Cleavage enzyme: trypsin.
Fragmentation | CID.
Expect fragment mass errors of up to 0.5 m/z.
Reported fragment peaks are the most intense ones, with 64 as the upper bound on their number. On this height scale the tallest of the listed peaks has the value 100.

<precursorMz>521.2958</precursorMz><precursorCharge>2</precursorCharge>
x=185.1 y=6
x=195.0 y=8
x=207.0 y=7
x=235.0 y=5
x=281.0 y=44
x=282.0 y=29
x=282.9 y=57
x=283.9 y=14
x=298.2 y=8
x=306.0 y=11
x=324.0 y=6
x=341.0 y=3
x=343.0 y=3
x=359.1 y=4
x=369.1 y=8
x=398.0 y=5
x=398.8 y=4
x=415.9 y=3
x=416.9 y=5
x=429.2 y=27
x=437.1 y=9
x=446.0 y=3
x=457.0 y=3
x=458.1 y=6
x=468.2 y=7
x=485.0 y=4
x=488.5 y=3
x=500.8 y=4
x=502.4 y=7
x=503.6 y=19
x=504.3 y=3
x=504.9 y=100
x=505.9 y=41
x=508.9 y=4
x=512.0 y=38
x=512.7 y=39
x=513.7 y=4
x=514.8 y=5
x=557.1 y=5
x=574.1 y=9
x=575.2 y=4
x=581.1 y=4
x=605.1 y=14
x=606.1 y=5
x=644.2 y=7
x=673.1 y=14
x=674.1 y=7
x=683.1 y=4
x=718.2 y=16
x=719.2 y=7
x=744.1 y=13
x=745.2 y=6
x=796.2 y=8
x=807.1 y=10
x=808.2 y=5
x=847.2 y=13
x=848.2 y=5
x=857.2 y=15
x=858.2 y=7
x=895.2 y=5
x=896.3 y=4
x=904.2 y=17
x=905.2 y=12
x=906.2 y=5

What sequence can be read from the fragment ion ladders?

Precursor record: m/z 521.2958 | charge 2+ | neutral mass 1040.577 Da.

y ions: C-terminus first, starting mass water plus a proton (19.018):
y 359.1: +340.1 = a stretch of undetermined residues
y 458.1: +99.0 = V
y 605.1: +147.0 = F
y 718.2: +113.1 = L/I
y 847.2: +129.0 = E
y 904.2: +57.0 = G
Subtract the last y ion from the whole peptide (MH+): 137.4 = H

b ladder from the N-terminus, baseline proton = 1.007:
b2 195.0: +194.0 = a gap that may be G + H, or P + P (this step gives no order)
b3 324.0: +129.0 = E
b4 437.1: +113.1 = L/I
b6 683.1: +246.0 = a gap that may be D + M, or F + V, or M(+15.99) + V (this step gives no order)
b7 796.2: +113.1 = L/I
Whole peptide (MH+, less water) minus the last b ion: 227.4 = a gap that may be A + R, or K/Q + V, or L/I + N (this step gives no order)

These singly charged ions give only part of the sequence: HGELFVL(227.4 Da). Each L may be isoleucine.

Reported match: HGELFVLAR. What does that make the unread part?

- AR: calculated 227.138, observed 227.4
The peptide's calculated mass is 1040.577 Da.

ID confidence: high
What each peak is: 195.0 -> b2, 306.0 -> b3-H2O, 324.0 -> b3, 341.0 -> y3-H2O, 359.1 -> y3, 437.1 -> b4, 458.1 -> y4, 512.0 -> p-H2O(2+), 605.1 -> y5, 606.1 -> y5 13C, 683.1 -> b6, 718.2 -> y6, 719.2 -> y6 13C, 796.2 -> b7, 847.2 -> y7, 848.2 -> y7 13C, 904.2 -> y8, 905.2 -> y8 13C